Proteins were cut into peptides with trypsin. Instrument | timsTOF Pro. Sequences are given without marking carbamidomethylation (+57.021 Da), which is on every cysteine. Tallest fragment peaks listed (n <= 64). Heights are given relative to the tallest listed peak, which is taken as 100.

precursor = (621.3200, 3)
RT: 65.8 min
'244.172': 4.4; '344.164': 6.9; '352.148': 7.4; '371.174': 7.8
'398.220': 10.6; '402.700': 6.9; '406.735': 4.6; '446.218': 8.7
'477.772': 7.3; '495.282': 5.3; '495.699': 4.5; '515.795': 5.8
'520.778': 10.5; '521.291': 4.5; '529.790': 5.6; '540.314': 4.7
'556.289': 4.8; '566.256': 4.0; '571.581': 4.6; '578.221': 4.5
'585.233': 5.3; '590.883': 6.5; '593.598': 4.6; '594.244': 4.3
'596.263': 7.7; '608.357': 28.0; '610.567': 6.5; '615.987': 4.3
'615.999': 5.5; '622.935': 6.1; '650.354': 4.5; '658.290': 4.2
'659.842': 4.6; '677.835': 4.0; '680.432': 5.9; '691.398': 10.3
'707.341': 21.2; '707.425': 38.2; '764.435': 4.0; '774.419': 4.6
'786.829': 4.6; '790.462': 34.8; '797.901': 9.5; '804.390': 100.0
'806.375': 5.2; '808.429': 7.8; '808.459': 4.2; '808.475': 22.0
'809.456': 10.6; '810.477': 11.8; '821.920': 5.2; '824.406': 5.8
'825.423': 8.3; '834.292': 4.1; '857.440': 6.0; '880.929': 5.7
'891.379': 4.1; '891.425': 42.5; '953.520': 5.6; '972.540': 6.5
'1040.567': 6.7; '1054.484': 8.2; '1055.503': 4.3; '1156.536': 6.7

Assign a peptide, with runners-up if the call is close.
IHFPLVTYSPICSAEK (prob. 99%)

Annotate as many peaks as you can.
707.34 -> y6+ | 804.39 -> y7+ | 402.70 -> y7++ | 891.43 -> y8+ | 446.22 -> y8++ | 1054.48 -> y9+ | 398.22 -> b3+ | 608.36 -> b5+ | 707.43 -> b6+ | 808.48 -> b7+ | 529.79 -> b9++ | 797.90 -> y14-NH3++ | 790.46 -> b7-H2O+ | 953.52 -> b8-H2O+ | 1040.57 -> b9-H2O+ | 520.78 -> b9-H2O++ | 352.15 -> TYS internal | 371.17 -> PIC internal | 658.29 -> PICSAE internal

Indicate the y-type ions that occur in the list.
y6, y7, y8 and y9.

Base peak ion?
That peak, m/z 804.390, is y7+: the last 7 residues (PICSAEK), charge 1+.